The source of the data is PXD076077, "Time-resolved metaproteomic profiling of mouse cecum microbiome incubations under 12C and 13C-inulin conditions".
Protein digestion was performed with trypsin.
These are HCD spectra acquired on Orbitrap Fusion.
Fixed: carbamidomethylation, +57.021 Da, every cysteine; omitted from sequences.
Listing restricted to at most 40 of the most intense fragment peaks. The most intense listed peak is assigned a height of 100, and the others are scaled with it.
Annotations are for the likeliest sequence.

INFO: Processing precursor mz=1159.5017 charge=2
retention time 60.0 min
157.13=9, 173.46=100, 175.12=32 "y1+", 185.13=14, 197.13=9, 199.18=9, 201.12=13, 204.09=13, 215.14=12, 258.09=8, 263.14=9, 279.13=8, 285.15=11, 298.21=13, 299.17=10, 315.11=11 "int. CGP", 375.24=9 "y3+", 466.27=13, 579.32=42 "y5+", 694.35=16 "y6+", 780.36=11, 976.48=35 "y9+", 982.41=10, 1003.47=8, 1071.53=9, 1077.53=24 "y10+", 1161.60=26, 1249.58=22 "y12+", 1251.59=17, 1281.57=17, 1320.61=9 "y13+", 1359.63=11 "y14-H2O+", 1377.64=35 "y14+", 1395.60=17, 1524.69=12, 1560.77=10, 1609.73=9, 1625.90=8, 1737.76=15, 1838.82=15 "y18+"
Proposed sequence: TAFCGPCFGAGDTPANN(deam)GFSIR
Confidence in the match: very high
Other candidates: none close
Modified residues: deamidation on N17
Error: -0.2 ppm
Cleavages seen: 10 of 21
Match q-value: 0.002
Precursor neutral mass: 2316.989 Da